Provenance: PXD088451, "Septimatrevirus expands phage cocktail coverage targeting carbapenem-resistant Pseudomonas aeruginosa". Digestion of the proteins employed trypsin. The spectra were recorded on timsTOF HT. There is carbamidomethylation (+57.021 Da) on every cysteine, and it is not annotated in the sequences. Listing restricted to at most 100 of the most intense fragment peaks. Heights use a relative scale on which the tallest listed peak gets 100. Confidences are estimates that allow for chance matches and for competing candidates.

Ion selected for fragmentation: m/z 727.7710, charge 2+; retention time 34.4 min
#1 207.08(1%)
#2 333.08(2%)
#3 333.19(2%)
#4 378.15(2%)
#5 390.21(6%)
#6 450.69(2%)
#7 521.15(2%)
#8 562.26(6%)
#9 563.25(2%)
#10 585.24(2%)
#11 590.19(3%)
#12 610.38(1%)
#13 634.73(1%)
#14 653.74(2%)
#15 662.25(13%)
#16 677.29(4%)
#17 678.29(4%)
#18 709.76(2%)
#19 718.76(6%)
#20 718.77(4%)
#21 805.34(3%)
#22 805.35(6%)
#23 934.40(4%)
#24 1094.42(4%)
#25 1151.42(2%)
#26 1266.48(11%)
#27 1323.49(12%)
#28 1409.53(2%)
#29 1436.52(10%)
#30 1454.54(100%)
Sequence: MGN[Deamidated]GCEQDGDGWK, 0.98
Mods: deamidation on N3; Elemental formula: C57H83N17O24S2; Calculated mass: 1453.5238 Da; Share of listed intensity explained: 83%; Bonds covered: 10 of 12; Protein match: Endolysin (A0A6M4B769); Protein positions: 111-123; Neutral mass: 1453.527 Da
Fragment ions: 333.19 (y2) | 390.21 (y3) | 562.26 (y5) | 677.29 (y6) | 805.35 (y7) | 934.40 (y8) | 1094.42 (y9) | 1151.42 (y10) | 1266.48 (y11) | 1323.49 (y12) | 662.25 (y12 2+) | 521.15 (b5) | 653.74 (y12-NH3 2+) | 718.76 (p-H2O 2+) | 1454.54 (p) | 333.08 (internal N[Deamidated]GC)